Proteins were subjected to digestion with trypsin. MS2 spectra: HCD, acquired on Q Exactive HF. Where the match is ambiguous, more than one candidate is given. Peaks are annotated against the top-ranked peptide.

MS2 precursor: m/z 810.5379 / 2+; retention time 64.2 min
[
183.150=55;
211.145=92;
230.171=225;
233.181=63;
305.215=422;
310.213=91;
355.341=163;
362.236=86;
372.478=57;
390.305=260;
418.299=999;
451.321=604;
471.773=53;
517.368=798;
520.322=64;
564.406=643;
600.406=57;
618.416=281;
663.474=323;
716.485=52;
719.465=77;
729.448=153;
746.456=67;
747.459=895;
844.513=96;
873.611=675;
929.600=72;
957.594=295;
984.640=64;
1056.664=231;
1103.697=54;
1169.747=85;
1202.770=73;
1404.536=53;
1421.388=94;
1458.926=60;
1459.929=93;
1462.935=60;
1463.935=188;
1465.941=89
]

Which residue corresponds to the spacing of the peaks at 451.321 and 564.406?
Delta = 113.085; match: leucine or isoleucine (L/I) (residue mass 113.084).

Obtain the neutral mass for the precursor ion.
Evaluating 2 × (m/z − 1.00728) gives 1619.061 Da.

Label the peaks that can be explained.
183.150 -> int. PL-CO; 211.145 -> int. PL; 305.215 -> cleaved tag; 310.213 -> int. PLV; 390.305 -> a1; 418.299 -> b1; 451.321 -> y1; 517.368 -> b2; 564.406 -> y2; 600.406 -> b3-H2O; 618.416 -> b3; 663.474 -> y3; 719.465 -> a4; 729.448 -> b4-H2O; 747.459 -> b4; 844.513 -> b5; 873.611 -> y5; 929.600 -> a6; 957.594 -> b6; 984.640 -> y6-H2O; 1056.664 -> b7; 1103.697 -> y7; 1169.747 -> b8; 1202.770 -> y8

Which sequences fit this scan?
(+304.21)-LVTEPLVLK(+304.21), very high, 99%

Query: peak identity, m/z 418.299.
The signal at m/z 418.299 is annotated b1: the first residue (L), charge 1+.

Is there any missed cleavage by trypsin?
Count: 0.